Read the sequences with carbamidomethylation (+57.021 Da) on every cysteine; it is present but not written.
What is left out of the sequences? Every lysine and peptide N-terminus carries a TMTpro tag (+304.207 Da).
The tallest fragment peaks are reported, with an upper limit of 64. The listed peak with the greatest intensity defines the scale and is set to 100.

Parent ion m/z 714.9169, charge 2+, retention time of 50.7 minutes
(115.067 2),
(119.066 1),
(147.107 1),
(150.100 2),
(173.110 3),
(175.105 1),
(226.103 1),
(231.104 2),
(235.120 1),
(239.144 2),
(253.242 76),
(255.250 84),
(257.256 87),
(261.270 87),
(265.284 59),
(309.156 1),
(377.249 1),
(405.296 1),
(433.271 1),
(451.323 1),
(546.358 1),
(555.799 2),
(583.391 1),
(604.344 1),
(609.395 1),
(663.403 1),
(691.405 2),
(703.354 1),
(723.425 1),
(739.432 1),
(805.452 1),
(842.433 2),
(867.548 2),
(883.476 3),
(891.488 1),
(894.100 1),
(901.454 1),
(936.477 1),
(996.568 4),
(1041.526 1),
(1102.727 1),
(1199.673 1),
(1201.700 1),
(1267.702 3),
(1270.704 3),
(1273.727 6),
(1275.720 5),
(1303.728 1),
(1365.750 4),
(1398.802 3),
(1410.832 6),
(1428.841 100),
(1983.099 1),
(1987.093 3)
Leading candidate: QIGSGGSSK - 90%
PTMs: only the fixed ones; Calculated mass: 1427.8229 Da; Precursor error: -2.6 ppm; Explained intensity: 19%; Cleavages seen: 5 of 8; Taxon: Cricetulus griseus; Neutral mass: 1427.819 Da
Assignments: 1428.841 p+; 996.568 y8+; 883.476 y7+; 451.323 y1+; 433.271 b1+; 739.432 y5+; 891.488 b7+; 546.358 b2+

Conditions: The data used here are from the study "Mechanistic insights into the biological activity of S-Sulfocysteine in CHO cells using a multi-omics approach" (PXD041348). Species: Cricetulus griseus. Conditions of this sample: run type: fraction series; strain: CHO-K1 GS; material: cells; extract: tryptic peptides, high pH reversed-phase fraction; fraction: fraction 3. Proteolysis: trypsin. Measurements were performed with timsTOF Pro as the instrument.